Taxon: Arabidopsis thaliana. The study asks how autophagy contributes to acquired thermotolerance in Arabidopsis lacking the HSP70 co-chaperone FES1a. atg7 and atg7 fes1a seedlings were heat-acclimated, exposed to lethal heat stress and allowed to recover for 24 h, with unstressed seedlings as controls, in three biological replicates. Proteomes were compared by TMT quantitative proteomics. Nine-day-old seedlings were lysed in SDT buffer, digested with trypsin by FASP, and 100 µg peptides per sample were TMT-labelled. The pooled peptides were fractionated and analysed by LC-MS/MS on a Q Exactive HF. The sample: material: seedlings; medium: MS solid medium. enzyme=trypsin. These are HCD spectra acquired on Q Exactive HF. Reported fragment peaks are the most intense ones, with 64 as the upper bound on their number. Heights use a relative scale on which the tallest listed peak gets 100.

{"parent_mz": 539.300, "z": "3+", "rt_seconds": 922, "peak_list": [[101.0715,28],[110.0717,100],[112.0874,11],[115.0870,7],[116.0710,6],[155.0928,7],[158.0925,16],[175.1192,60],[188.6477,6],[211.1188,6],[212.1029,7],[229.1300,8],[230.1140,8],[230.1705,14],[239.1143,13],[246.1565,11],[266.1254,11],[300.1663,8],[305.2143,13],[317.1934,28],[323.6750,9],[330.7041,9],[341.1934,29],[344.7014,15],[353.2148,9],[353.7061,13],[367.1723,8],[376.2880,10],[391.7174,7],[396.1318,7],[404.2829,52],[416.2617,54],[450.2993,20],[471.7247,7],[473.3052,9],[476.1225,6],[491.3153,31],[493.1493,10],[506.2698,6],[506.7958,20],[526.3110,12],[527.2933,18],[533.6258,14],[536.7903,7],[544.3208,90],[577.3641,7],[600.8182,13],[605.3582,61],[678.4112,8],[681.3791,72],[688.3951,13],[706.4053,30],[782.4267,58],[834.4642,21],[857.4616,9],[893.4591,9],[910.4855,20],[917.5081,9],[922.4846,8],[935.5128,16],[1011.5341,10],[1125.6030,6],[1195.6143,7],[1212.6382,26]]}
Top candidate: (tmtpro)-VSNTQTHQVAAR (prob. 99%)
Modifications: a TMTpro tag on the N-terminus | Chemical formula: C61[13C]7H115N21[15N]2O22 | Monoisotopic mass: 1614.8763 Da | Explained intensity: 81% | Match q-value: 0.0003 | Neutral mass: 1614.878 Da | Residues the ladder does not order: none
Fragment assignments:
101.07	Imm-Q
110.07	Imm-H
112.09	Imm-R-NH3
158.09	y1-NH3
175.12	y1
211.12	internal-TH-CO
212.10	internal-TQ-H2O
229.13	y2-NH3
230.11	internal-TQ
239.11	internal-TH
246.16	y2
266.13	internal-HQ
300.17	y3-NH3
305.21	tag ion
317.19	y3
341.19	y6^2
367.17	internal-QTH
376.29	a1
391.72	y7^2
404.28	b1
416.26	y4
473.31	b2-H2O
491.32	b2
506.27	y9^2
527.29	y5-NH3
533.63	prec-NH3^3
536.79	b7^2
544.32	y5
577.36	a3
600.82	b8^2
605.36	b3
678.41	a4
681.38	y6
688.40	b4-H2O
706.41	b4
782.43	y7
834.46	b5
893.46	y8-NH3
910.49	y8
917.51	b6-H2O
935.51	b6
1011.53	y9